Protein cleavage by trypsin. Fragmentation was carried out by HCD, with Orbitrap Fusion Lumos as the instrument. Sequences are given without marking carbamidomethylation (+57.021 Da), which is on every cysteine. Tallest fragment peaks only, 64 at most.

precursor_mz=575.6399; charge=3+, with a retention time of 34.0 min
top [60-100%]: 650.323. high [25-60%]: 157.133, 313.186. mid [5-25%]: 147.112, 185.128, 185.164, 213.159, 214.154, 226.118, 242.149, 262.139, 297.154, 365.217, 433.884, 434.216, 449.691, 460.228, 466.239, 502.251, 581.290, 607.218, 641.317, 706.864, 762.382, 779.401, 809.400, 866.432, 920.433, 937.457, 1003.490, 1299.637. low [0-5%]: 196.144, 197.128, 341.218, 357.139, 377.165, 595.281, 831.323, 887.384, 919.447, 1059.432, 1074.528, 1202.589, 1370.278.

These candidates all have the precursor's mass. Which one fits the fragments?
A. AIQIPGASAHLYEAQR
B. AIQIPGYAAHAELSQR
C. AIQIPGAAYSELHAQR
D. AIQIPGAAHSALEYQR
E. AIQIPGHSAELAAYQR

Pick D, AIQIPGAAHSALEYQR. Count of matched b and y ions: 8 for A, 6 for B, 9 for C, 13 for D and 7 for E.

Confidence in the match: almost certain, 99%
Peak labels: y_12^2 650.323; a_2 157.133; b_3 313.186; y_7 866.432; int. IQ-CO 214.154; b_2 185.128; y_6-NH3 762.382; y_13^2 706.864; y_12-H2O^2 641.317; y_8 1003.490; y_12 1299.637; int. PGAAH 434.216; y_6 779.401; int. PGA 226.118; y_3 466.239; y_8^2 502.251; int. PGAA 297.154; int. IQ 242.149; y_9 1074.528; y_4 595.281; y_11 1202.589